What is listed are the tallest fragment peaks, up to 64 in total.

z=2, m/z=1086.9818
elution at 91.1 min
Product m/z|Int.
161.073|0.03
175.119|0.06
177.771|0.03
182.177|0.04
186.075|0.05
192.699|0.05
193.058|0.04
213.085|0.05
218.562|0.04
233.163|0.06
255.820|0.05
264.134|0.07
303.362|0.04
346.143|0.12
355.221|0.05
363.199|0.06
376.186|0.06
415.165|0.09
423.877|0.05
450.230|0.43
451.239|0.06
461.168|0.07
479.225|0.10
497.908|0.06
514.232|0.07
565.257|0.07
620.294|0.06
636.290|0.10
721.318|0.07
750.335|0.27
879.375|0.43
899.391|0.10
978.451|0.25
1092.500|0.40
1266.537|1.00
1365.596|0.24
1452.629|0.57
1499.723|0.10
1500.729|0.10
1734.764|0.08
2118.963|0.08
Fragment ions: [(1266.537, "y11"), (1452.629, "y13"), (879.375, "y8"), (450.230, "y4"), (1092.500, "y10"), (750.335, "y7"), (978.451, "y9"), (1365.596, "y12"), (346.143, "internal PTM[+15.9949]"), (899.391, "y16^2"), (636.290, "y6"), (721.318, "b6"), (565.257, "y5"), (461.168, "internal DPTM[+15.9949]"), (363.199, "y3"), (233.163, "a2"), (175.119, "y1"), (376.186, "b3"), (213.085, "internal DP")]
Peptide matches:
1. IFDPTM[+15.9949]SVC[+71.0371]NVENADSSTR	0.90
Molecular formula: C88H141N25O35S2
Calculated mass: 2171.9463 Da
Explained intensity: 77%
Bond coverage: 13 of 18
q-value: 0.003
Protein match: STOM (MEDL_37492, A0A8S3T114)
Protein's organism: Mytilus edulis
Measured neutral mass: 2171.949 Da

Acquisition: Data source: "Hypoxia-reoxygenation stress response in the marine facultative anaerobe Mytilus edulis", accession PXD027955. Sample organism: Mytilus edulis. Conditions of this sample: material: digestive gland mitochondria; extract: phosphoprotein enrichment; treatment: hypoxia-reoxygenation (10 min anoxia, 15 min reoxygenation). Digestion protease: trypsin. Measurements were performed with Q Exactive as the instrument.